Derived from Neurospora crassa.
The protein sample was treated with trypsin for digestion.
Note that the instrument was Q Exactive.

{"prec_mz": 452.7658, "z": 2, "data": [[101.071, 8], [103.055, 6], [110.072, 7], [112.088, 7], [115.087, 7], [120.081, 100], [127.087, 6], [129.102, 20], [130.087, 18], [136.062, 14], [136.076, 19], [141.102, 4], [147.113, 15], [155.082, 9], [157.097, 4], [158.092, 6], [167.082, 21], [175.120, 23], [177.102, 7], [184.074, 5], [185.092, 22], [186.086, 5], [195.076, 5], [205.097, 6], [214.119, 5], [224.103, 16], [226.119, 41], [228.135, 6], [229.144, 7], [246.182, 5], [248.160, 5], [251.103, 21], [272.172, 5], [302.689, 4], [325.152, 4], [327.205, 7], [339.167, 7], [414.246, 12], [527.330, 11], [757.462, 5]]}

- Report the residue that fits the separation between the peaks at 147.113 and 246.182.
  Delta = 99.069; match: valine (V) (residue mass 99.068).

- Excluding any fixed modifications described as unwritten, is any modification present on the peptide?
  None to report.

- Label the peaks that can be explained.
  y1 +K 147.113 | y2 +V 246.182 | y7 757.462 | b2 +FG 205.097 | y1-H2O 129.102 | y1-NH3 130.087 | a2 177.102 | internal VNL 327.205 | Q immonium 101.071 | F immonium 120.081

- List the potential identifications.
  - FGQVNLVK - 99%